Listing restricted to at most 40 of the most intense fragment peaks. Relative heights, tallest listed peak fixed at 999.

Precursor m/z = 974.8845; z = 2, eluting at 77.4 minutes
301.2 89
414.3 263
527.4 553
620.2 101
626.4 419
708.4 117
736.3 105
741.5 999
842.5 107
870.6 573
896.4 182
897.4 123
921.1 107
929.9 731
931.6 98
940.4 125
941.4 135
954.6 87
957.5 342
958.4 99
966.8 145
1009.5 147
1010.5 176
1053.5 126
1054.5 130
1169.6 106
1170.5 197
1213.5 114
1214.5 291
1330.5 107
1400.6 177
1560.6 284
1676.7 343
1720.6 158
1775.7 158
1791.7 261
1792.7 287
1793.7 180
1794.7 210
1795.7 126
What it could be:
1. (+229.16)-C(+57.02)C(+57.02)WC(+57.02)LC(+57.02)C(+57.02)GC(+57.02)EVR [90%]
Mods: a TMT 6/10/11-plex tag on the N-terminus, carbamidomethylation on C1, carbamidomethylation on C2, carbamidomethylation on C4, carbamidomethylation on C6, carbamidomethylation on C7 and carbamidomethylation on C9
Calculated mass: 1947.7543 Da
Precursor error: +0.1 ppm
Intensity explained: 21%
Bond coverage: 5 of 11
Protein: Centrosomal AT-AC splicing factor (CENATAC, Q86UT8)
Location: 63-74
Species: Homo sapiens
Marked peaks:
301.2 89 ?
414.3 263 ?
527.4 553 y8^2+
620.2 101 y5
626.4 419 ?
708.4 117 a3
736.3 105 b3
741.5 999 ?
842.5 107 ?
870.6 573 ?
896.4 182 b4
897.4 123 b4 13C
921.1 107 ?
929.9 731 ?
931.6 98 ?
940.4 125 y7
941.4 135 ?
954.6 87 ?
957.5 342 ?
958.4 99 ?
966.8 145 parent-NH3^2+
1009.5 147 b5
1010.5 176 ?
1053.5 126 y8
1054.5 130 ?
1169.6 106 b6
1170.5 197 ?
1213.5 114 y9
1214.5 291 ?
1330.5 107 ?
1400.6 177 ?
1560.6 284 ?
1676.7 343 ?
1720.6 158 ?
1775.7 158 ?
1791.7 261 ?
1792.7 287 ?
1793.7 180 ?
1794.7 210 ?
1795.7 126 ?

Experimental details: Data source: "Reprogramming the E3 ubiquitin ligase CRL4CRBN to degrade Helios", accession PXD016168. The sample was sourced from Homo sapiens. Experimental condition: run type: fraction series; strain: Jurkat; material: cells; health: T-cell acute lymphoblastic leukemia cell line; time: 4 hours; tmt channels: vehicle (DMSO) x3, ALV1 1 µM, ALV2 1 µM; fraction: 24. Enzyme: trypsin. Mass spectrometer: Orbitrap Fusion Lumos. Fragmentation method: CID. Low-resolution MS/MS; allow 0.5 m/z on fragment masses.